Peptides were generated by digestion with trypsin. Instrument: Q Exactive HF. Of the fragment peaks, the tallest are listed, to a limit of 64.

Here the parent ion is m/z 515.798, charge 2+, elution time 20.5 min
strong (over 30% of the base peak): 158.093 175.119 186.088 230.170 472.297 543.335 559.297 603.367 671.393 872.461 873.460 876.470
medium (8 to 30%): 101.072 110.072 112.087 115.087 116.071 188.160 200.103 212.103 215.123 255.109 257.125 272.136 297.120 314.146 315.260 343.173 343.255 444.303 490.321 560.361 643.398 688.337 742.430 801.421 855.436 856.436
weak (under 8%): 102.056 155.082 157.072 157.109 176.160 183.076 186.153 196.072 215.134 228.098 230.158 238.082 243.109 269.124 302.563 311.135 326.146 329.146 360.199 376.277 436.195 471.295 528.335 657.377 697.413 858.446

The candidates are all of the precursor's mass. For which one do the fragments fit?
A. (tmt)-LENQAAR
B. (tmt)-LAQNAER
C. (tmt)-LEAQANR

Option C. Matched b and y fragment ions: 5 for A, 3 for B and 9 for C.

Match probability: 0.99
Fragment matches: {"101.072": "immonium Q", "102.056": "immonium E", "112.087": "immonium R-NH3", "157.109": "y1-H2O", "158.093": "y1-NH3", "175.119": "y1", "230.170": "tag ion", "272.136": "y2-NH3", "311.135": "int. EAQ-H2O", "314.146": "int. QAN", "315.260": "a1", "329.146": "int. EAQ", "343.173": "y3-NH3", "343.255": "b1", "360.199": "y3", "444.303": "a2", "472.297": "b2", "543.335": "b3", "559.297": "y5", "643.398": "a4", "671.393": "b4", "688.337": "y6", "742.430": "b5"}